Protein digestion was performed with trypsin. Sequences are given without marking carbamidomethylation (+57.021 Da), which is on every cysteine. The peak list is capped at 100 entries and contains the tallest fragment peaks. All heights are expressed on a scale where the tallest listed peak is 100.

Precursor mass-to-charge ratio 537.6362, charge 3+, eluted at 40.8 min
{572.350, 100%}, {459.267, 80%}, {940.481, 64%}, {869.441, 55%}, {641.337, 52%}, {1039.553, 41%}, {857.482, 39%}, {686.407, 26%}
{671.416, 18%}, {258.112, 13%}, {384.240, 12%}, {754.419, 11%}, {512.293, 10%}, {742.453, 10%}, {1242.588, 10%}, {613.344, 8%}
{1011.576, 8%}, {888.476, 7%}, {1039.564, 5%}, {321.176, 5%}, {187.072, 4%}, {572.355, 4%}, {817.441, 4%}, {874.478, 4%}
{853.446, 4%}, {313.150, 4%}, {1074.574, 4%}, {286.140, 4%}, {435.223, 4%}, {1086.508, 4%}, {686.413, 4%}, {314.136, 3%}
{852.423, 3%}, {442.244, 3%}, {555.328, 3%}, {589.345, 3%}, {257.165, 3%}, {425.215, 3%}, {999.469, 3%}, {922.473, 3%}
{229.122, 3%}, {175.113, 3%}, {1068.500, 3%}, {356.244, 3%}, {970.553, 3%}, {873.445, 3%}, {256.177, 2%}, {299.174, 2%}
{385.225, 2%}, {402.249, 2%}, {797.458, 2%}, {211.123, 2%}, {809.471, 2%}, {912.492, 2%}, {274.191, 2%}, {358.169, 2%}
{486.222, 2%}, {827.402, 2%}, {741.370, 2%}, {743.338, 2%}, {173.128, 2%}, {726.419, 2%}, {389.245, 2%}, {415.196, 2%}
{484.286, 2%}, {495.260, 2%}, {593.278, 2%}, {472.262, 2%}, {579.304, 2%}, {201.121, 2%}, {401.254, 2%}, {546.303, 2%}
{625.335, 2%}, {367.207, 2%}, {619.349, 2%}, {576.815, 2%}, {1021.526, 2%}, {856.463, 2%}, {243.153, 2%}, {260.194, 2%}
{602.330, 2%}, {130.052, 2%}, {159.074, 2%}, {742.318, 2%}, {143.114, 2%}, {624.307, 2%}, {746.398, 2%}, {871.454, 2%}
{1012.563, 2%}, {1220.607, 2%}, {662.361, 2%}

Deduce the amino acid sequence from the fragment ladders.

Precursor m/z 537.6362 at 3+ works out to 1609.887 Da neutral mass.

y ladder from the C-terminus, baseline water + proton = 19.018:
y2 274.191: +255.173 = a gap, perhaps R + V
y3 402.249: +128.058 = Q
y4 459.267: +57.018 = G
y5 572.350: +113.083 = L/I
y6 671.416: +99.066 = V
y7 742.453: +71.037 = A
y8 857.482: +115.029 = D
y9 970.553: +113.071 = L/I
MH+ - last y ion: 640.34 = residues left unassigned

We read the b series from the N-terminus, starting from a proton (1.007):
b2 256.177: +255.170 = a gap, perhaps R + V
b3 384.240: +128.063 = Q
b4 512.293: +128.053 = Q
b5 641.337: +129.044 = E
b6 754.419: +113.082 = L/I
b7 869.441: +115.022 = D
b8 940.481: +71.040 = A
b9 1039.553: +99.072 = V

From these steps alone: (255.170 Da)QQELDAVLGQ(255.173 Da). Leu and Ile weigh the same, so both are written L.

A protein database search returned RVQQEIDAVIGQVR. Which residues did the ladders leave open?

- RV: calculated 255.170, observed 255.170
- VR: calculated 255.170, observed 255.173
The whole peptide comes to 1609.890 Da, against 1609.887 measured.

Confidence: secure
What each peak is:
int. DA-CO	159.074
int. DA	187.072
b2	256.177
y2-NH3	257.165
y2	274.191
int. DAV	286.140
b5++	321.176
a3	356.244
b3-NH3	367.207
b3	384.240
y3-NH3	385.225
y3	402.249
b7++	435.223
y4-NH3	442.244
y4	459.267
int. QEID	486.222
b4-NH3	495.260
b4	512.293
y5-NH3	555.328
y5	572.350
b10++	576.815
a5	613.344
b5-NH3	624.307
b5	641.337
y6	671.416
a6	726.419
y7	742.453
b6	754.419
b7-NH3	852.423
y8	857.482
b7	869.441
a8	912.492
b8-H2O	922.473
b8	940.481
y9	970.553
b9-H2O	1021.526
b9	1039.553